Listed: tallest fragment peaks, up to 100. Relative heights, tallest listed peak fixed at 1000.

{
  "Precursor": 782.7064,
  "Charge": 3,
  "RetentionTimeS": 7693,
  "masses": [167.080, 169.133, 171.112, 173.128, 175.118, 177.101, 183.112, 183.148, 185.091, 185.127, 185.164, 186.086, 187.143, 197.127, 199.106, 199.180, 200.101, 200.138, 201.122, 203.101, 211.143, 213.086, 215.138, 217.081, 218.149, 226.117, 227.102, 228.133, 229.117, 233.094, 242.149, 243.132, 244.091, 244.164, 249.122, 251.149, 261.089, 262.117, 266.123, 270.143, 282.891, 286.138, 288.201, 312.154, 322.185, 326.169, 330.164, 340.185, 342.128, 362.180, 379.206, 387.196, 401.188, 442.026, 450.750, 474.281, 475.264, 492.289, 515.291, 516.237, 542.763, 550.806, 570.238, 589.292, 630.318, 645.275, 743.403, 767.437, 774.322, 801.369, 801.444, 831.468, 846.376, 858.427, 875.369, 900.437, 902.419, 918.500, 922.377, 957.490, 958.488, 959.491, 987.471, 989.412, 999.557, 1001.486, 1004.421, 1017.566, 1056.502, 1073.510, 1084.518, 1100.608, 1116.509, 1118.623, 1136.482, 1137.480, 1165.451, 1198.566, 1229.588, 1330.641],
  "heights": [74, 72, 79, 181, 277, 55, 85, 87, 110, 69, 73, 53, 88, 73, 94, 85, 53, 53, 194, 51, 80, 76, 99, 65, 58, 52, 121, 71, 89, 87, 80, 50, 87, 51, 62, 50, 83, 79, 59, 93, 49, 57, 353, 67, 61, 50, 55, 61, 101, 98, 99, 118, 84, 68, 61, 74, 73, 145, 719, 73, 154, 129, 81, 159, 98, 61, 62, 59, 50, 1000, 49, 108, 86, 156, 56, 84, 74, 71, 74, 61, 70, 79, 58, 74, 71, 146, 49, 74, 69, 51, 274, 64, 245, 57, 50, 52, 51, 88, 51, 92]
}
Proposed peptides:
#1 VTFNEEDSIINPEDIDPSVGR: confident
Molecular formula: C100H156N26O39; Precursor mass error: -2.1 ppm; Matched intensity: 26%; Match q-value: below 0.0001; From protein: Nuclear inhibitor of protein phosphatase 1 (PPP1R8, A0A671WS03); Residues: 200-220; Organism: Sparus aurata
Peak labels: y1 (175.118), y5 (515.291), y6 (630.318), y7 (743.403), y8 (858.427), y9 (987.471), y10 (1084.518), y10 2+ (542.763), y11 (1198.566), b2 (201.122), b8 (922.377), b2-H2O (183.112), a2 (173.128), internal-IDP (326.169), internal-PED (342.128), internal-PEDID (570.238)
Likely interfering peptide: SSVGNFILGTTEFNTEEEPDR, charge 3, m/z 781.36; its peaks: y3 (387.196), y4 (516.237), y6 (774.322), y7 (875.369), y8 (989.412), y9 (1136.482)

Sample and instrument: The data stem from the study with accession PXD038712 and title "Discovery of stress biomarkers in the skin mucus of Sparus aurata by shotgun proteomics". Organism(s): Sparus aurata. The sample: material: skin mucus; treatment: hypoxia. Digestion protease: trypsin. Instrument for these spectra: Q Exactive.